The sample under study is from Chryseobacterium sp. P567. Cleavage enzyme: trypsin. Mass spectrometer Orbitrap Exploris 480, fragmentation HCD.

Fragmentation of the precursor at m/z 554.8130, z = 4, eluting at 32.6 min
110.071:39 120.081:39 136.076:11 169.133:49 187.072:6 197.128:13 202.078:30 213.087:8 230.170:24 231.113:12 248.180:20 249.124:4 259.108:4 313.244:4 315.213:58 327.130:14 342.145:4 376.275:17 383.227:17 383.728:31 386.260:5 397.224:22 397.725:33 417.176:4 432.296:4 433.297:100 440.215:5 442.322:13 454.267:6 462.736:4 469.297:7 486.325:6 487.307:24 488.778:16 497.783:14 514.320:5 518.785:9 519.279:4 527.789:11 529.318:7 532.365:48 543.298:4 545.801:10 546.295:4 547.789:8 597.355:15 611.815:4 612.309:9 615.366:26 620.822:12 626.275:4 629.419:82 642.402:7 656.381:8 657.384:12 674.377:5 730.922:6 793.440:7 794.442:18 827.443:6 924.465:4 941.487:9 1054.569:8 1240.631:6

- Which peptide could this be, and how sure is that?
  EK(+229.16)QPDNLGEFTVPVGK(+229.16)
Confidence: 99%
Alternatives: none

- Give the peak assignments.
  433.297: y2
629.419: y4
315.213: y4++
169.133: int. VP-CO
532.365: y3
120.081: Imm-F
615.366: b3
230.170: intact tag
487.307: b2
376.275: y1
597.355: b3-H2O
327.130: int. PDN
197.128: int. VP
231.113: int. FT-H2O
620.822: b9++
527.789: b7++
941.487: b6
518.785: b7-H2O++
612.309: b9-NH3++
213.087: int. PD
547.789: b8-NH3++
1054.569: b7
469.297: b2-H2O
827.443: b5
187.072: int. GE
486.325: int. K(+229.16)Q
1240.631: b9
440.215: int. PDNL
924.465: b6-NH3
249.124: int. FT
626.275: int. PDNLGE
462.736: b6-NH3++
519.279: b7-NH3++
611.815: b9-H2O++

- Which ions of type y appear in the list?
  y1, y2, y3 and y4.